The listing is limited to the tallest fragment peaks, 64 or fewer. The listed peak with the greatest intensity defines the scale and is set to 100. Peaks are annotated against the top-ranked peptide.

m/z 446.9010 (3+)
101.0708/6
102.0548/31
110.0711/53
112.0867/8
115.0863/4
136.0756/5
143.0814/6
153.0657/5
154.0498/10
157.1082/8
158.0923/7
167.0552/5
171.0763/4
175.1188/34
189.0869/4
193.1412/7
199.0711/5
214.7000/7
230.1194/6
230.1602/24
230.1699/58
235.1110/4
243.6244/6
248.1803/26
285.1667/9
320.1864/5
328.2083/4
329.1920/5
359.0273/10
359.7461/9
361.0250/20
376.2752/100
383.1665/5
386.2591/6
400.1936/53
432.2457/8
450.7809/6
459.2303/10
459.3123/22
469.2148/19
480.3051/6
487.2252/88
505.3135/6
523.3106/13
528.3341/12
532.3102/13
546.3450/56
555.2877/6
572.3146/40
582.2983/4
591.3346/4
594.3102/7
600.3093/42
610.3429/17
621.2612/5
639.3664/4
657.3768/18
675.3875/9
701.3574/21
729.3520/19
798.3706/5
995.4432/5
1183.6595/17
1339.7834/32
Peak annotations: y1 376.2752; y2 523.3106; y3 610.3429; b2 285.1667; b3 400.1936; b4 487.2252; b5 600.3093; b6 729.3520; y2-CH4SO 459.3123; y3-CH4SO 546.3450; y4-CH4SO 675.3875; b3-NH3 383.1665; b4-H2O 469.2148; b4-H2O 2+ 235.1110; b5-H2O 582.2983; b7-H2O 798.3706; a4 459.2303; a5 572.3146; a6 701.3574; immonium Q 101.0708; immonium E 102.0548; immonium R-NH3 112.0867; tag ion 230.1699
Best candidate: RQDSLESM[+15.9949]K[+229.1629]
Certainty: 99%
Chemical formula: C51[13C]4H96N15[15N]O20S | Theoretical neutral mass: 1337.6812 Da | Mass error: -0.0 ppm | Cleavages seen: 7 of 8 | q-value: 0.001 | Organism: Homo sapiens | Observed mass: 1337.681 Da

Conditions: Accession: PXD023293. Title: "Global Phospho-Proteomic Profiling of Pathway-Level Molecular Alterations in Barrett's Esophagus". Derived from Homo sapiens. Recorded for this sample: material: esophageal biopsy; multiplexed: Barrett's esophagus, paired adjacent normal and non-Barrett's control biopsies. The proteins were cleaved with trypsin. Instrument = Q Exactive HF-X. Where isotope peaks gave a fragment's charge, it was converted to its singly charged m/z.